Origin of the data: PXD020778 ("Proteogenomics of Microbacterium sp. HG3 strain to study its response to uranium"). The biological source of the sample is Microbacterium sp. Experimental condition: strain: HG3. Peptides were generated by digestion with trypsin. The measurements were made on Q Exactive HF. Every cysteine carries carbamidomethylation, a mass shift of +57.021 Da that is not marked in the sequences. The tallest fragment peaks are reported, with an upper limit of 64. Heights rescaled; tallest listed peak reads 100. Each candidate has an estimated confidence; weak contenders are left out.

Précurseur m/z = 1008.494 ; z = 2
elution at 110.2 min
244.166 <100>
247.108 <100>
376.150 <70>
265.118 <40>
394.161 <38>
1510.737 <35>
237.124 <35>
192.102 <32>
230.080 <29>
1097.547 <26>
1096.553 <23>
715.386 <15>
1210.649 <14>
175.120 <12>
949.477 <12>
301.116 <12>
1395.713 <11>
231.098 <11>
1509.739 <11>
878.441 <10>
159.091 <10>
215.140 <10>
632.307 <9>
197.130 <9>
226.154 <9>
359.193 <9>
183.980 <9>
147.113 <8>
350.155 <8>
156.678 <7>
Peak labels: 147.11 is y1+; 159.09 is Imm-W; 226.15 is y2-H2O+; 231.10 is TE internal; 237.12 is a2+; 244.17 is y2+; 247.11 is b2-H2O+; 265.12 is b2+; 301.12 is DGGA internal; 359.19 is y3+; 376.15 is b3-H2O+; 394.16 is b3+; 878.44 is y7+; 949.48 is y8+; 1096.55 is y9+; 1097.55 is y9+ 13C; 1509.74 is y14+
Rank 1: YTEIDGGAIFAYWVADPK, 99%
Theoretical neutral mass: 2014.9676 Da; Share of listed intensity explained: 72%; Cleavages seen: 9 of 17; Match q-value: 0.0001; Measured neutral mass: 2014.973 Da; Residues whose order the peaks leave open: Y1-T2, D5-I9, Y12-A15